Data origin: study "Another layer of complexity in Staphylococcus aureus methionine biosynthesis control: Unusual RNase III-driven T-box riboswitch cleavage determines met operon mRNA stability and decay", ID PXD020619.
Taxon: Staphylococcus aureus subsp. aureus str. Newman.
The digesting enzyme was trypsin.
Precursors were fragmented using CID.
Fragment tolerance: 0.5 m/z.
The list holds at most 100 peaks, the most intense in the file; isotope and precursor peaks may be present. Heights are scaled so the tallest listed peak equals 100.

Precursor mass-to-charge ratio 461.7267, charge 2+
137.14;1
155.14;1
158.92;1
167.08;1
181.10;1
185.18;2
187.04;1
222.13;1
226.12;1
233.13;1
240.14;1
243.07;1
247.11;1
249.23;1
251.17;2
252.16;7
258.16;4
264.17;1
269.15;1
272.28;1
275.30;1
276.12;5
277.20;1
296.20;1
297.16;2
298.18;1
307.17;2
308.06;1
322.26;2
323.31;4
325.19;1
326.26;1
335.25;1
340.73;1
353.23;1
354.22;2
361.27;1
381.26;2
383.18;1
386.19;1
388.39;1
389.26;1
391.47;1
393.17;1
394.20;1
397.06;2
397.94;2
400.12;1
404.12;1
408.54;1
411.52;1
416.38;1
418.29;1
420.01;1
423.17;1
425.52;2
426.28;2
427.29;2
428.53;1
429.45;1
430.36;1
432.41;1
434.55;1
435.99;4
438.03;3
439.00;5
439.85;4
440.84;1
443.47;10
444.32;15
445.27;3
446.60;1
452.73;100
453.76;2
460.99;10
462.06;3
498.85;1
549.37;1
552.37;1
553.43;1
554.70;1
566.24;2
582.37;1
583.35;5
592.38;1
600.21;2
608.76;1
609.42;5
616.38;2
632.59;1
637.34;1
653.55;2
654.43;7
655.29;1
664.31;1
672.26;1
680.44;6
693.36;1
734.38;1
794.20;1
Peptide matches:
#1 QNAGNDAPK[+8.0142] | 0.99
Formula: C30[13C]6H59N11[15N]2O15
Monoisotopic mass: 921.4396 Da
Residues the ladder does not order: Q1-N2, G4-D6, P8-K9
Interpreted peaks:
y2+	252.16
b3-NH3+	297.16
y3+	323.31
precursor-H2O++	452.73
b6-NH3+	583.35
y6+	609.42
b7-NH3+	654.43
b7-NH3+ isotope	655.29
y7+	680.44